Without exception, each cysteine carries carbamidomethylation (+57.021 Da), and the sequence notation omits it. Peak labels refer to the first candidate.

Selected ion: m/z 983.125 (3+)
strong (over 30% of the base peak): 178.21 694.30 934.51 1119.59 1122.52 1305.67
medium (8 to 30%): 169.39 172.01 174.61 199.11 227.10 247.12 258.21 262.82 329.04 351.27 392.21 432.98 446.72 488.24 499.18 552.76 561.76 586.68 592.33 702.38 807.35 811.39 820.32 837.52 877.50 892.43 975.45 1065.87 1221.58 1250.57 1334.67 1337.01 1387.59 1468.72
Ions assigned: y8 702.38 | y15 1387.59 | y15^2+ 694.30 | y17^2+ 807.35 | b8 892.43 | b8^2+ 446.72 | b10 1122.52 | b10^2+ 561.76 | b11 1221.58 | b12 1334.67 | b9-H2O^2+ 488.24 | b10-H2O^2+ 552.76
Assignment: DGRFGPYVTEVLPEPEDGGDDGTAGTPAK [0.60]
Precursor neutral mass: 2946.353 Da

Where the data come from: The biological source of the sample is Mycolicibacterium smegmatis. Recorded for this sample: material: cells; genotype: CarD-FLAG; treatment: anhydrotetracycline induction; dose: 1 ng/mL anhydrotetracycline; time: exponential phase (6 h); medium: Middlebrook 7H9 with 0.2% glycerol and 0.05% Tween 80; extract: anti-FLAG immunoprecipitation eluate. Proteins were proteolysed with trypsin. Instrument: Orbitrap Fusion Lumos (fragmentation by HCD).